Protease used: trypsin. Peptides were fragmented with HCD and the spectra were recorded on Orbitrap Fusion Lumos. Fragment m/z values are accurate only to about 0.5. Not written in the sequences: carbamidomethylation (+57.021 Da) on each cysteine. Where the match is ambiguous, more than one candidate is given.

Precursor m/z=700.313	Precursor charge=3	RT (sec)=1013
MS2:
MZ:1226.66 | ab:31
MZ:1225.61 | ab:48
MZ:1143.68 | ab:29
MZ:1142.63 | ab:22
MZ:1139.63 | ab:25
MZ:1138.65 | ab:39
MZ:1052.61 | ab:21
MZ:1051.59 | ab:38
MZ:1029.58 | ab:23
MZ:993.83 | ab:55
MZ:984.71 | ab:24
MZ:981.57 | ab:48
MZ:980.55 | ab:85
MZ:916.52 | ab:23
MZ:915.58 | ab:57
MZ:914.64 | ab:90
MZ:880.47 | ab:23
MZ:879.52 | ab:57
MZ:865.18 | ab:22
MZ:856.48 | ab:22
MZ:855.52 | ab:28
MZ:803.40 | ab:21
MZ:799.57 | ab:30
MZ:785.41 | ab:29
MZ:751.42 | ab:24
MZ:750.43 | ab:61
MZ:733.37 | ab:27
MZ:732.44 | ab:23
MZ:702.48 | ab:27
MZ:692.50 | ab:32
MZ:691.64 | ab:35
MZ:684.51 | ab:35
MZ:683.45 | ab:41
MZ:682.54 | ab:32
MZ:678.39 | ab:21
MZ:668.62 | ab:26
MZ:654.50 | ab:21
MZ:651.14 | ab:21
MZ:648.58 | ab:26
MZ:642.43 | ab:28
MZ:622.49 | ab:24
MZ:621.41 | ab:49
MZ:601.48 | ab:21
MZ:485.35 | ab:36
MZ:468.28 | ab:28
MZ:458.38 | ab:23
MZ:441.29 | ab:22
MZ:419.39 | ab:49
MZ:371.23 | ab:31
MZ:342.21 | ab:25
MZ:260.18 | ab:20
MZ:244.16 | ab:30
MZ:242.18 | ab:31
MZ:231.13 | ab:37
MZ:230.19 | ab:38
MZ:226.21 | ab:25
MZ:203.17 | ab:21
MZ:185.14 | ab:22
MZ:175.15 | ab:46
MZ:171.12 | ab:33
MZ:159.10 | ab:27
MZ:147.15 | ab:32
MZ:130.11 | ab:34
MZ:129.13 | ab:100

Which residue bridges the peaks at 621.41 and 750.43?
A gap of 129.02 fits glutamate (E), residue mass 129.04.

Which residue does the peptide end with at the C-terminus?
Lysine, K.

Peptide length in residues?
21 residues long.

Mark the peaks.
129.13 y1-H2O, 147.15 y1, 171.12 b2, 244.16 a3, 419.39 y4, 621.41 y6, 622.49 y6 isotope, 732.44 b7 or y7-H2O, 750.43 y7, 751.42 y7 isotope, 785.41 b8-H2O, 799.57 y16 2+, 803.40 b8, 879.52 y8, 880.47 y8 isotope, 914.64 y18 2+, 980.55 y9, 981.57 y9 isotope, 984.71 y20-H2O 2+, 993.83 y20 2+, 1051.59 y10, 1052.61 y10 isotope, 1138.65 y11, 1139.63 y11 isotope, 1225.61 y12, 1226.66 y12 isotope

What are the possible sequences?
IGTTEDDAASSATEESDSGKK [confident, 99%]

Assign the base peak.
That peak, m/z 129.13, is y1-H2O: the last residue (K), charge 1+ after loss of water.